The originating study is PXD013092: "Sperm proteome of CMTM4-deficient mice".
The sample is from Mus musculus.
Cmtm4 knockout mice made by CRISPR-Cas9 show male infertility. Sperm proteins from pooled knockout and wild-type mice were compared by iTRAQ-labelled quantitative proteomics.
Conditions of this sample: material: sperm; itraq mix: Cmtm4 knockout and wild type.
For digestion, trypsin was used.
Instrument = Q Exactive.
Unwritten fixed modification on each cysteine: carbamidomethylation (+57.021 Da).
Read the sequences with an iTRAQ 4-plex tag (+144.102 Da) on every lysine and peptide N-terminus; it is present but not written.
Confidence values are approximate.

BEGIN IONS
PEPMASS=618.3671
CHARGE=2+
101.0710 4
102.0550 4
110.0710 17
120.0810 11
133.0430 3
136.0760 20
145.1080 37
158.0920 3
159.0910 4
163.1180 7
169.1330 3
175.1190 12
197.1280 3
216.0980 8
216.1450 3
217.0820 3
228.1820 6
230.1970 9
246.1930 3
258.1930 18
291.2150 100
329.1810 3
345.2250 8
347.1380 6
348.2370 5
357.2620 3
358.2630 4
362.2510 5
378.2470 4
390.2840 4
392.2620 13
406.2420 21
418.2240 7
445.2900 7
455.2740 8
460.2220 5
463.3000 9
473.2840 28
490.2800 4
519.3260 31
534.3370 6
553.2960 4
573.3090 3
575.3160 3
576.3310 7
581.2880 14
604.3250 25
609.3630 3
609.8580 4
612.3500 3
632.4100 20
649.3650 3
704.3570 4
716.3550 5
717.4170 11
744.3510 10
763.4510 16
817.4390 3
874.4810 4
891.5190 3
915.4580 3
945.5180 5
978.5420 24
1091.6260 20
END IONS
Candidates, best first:
  LSQMILDK, near certain
PTMs: only the fixed ones
Mass error: -0.2 ppm
Share of listed intensity explained: 61%
Cleavages seen: 7 of 7
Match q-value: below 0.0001
Measured neutral mass: 1234.720 Da
Ions assigned: 101.0710 imm. Q | 145.1080 cleaved tag | 216.0980 internal SQ | 230.1970 a1 | 258.1930 b1 | 291.2150 y1 | 345.2250 b2 | 347.1380 internal SQM | 406.2420 y2 | 445.2900 a3 | 455.2740 b3-H2O | 460.2220 internal SQMI | 473.2840 b3 | 519.3260 y3 | 576.3310 a4 | 604.3250 b4 | 609.3630 prec-H2O(2+) | 609.8580 prec-NH3(2+) | 632.4100 y4 | 763.4510 y5 | 874.4810 y6-NH3 | 945.5180 b7 | 978.5420 y7